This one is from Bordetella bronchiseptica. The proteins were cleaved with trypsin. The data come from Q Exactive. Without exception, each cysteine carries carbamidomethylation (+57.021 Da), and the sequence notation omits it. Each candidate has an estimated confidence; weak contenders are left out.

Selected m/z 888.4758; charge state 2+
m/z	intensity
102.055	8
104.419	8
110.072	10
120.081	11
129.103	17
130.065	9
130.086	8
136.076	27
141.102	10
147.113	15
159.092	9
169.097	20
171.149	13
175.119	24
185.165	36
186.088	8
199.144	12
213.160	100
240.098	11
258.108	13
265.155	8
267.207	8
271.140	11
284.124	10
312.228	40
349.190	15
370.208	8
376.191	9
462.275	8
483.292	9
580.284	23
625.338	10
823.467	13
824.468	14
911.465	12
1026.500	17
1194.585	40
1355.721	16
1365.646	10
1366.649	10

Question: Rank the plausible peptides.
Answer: VLVVGNPAN(+0.98)TNAYIAMK (98%)

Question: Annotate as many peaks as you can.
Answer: 147.113 is y1, 349.190 is y3, 462.275 is y4, 625.338 is y5, 911.465 is y8, 1026.500 is y9, 1194.585 is y11, 1365.646 is y13, 213.160 is b2, 312.228 is b3, 129.103 is y1-H2O, 130.086 is y1-NH3, 185.165 is a2, 141.102 is int PA-CO, 169.097 is int PA, 171.149 is int VV-CO, 186.088 is int NA, 199.144 is int VV, 271.140 is int VGN, 284.124 is int PAN(+0.98), 370.208 is int VVGN, 136.076 is Y immonium, 1366.649 is y13 M+1

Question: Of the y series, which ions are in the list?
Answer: y1, y3, y4, y5, y8, y9, y11 and y13.

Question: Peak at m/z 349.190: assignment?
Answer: That peak, m/z 349.190, is y3: the last 3 residues (AMK), charge 1+.

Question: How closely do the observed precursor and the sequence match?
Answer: Theoretical m/z 888.4717; mass error +4.7 ppm.